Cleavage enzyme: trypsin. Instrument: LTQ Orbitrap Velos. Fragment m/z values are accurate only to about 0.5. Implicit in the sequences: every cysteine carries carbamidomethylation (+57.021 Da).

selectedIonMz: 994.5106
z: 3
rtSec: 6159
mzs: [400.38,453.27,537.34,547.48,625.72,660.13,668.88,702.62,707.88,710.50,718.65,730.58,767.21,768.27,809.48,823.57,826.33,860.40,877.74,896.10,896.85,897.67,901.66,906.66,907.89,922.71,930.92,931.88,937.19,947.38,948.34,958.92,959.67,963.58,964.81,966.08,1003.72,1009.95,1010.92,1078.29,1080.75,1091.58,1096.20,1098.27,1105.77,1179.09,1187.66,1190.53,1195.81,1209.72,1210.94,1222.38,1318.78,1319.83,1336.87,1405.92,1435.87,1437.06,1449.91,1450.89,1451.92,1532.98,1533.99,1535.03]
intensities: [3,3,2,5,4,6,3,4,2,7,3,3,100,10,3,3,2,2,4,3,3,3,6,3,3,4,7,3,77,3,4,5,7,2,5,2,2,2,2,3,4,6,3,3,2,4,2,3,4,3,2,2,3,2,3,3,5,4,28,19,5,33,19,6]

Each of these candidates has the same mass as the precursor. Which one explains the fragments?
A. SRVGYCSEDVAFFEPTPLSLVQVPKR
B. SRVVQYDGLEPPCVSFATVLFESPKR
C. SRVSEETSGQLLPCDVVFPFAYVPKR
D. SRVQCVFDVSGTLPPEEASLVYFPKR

SRVQCVFDVSGTLPPEEASLVYFPKR (D). Ion matches (b and y): 4 for A, 4 for B, 2 for C and 20 for D.

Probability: 99%
Assignments: 767.21 y13++ | 1532.98 y13 | 1449.91 b13 | 1450.89 b13 13C | 1533.99 y13 13C | 710.50 y5 | 1091.58 b9 | 547.48 y4 | 1435.87 y12 | 1080.75 y9 | 922.71 y7 | 1437.06 y12 13C | 1318.78 b12-H2O | 730.58 b6 | 823.57 y14++ | 400.38 y3 | 1336.87 b12 | 1319.83 b12-H2O 13C